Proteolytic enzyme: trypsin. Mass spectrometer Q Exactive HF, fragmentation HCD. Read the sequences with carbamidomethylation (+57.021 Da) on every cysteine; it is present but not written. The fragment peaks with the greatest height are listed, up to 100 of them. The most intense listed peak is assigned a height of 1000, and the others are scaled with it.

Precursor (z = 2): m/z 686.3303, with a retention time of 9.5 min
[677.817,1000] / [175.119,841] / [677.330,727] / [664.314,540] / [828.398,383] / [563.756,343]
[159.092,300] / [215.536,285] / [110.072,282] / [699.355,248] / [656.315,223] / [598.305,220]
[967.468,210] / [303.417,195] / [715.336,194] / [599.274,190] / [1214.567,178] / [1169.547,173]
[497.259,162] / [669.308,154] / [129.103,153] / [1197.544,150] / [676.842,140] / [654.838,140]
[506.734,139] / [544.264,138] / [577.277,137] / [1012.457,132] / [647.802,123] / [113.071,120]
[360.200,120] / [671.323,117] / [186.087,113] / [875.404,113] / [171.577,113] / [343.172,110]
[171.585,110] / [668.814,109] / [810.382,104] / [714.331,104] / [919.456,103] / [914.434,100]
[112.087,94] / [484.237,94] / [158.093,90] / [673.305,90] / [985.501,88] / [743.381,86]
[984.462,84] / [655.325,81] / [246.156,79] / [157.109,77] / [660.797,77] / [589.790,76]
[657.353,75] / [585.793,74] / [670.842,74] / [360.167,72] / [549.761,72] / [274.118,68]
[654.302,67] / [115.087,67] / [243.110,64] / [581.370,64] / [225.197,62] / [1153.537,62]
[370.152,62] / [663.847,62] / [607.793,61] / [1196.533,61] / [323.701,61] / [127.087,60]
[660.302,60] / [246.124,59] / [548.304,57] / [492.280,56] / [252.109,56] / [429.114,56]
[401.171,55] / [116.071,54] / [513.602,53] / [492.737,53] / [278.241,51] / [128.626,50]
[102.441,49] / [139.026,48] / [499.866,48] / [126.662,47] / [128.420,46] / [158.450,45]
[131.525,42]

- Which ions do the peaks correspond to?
  y1 = 175.119, y2 = 246.156, y3 = 360.200, y4 = 497.259, y5 = 598.305, y6 = 699.355, y7 = 828.398, y9(2+) = 585.793, b5 = 544.264, b6 = 673.305, b8 = 875.404, b9 = 1012.457, b9(2+) = 506.734, b10(2+) = 563.756, b11 = 1197.544, b11(2+) = 599.274, y1-H2O = 157.109, y1-NH3 = 158.093, y3-NH3 = 343.172, y7-H2O = 810.382, y8-NH3 = 967.468, y8-NH3(2+) = 484.237, y9-NH3(2+) = 577.277, b4-H2O = 370.152, a9 = 984.462, a11 = 1169.547, prec-H2O(2+) = 677.330, prec-NH3(2+) = 677.817, internal-NA = 186.087, internal-SW-CO = 246.124, internal-HN = 252.109, internal-SW = 274.118, imm. H = 110.072, imm. R-NH3 = 112.087, imm. W = 159.092

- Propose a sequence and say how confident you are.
  GGSWRETTHNAR
Confidence: 99%

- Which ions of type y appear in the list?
  y1, y2, y3, y4, y5, y6, y7 and y9.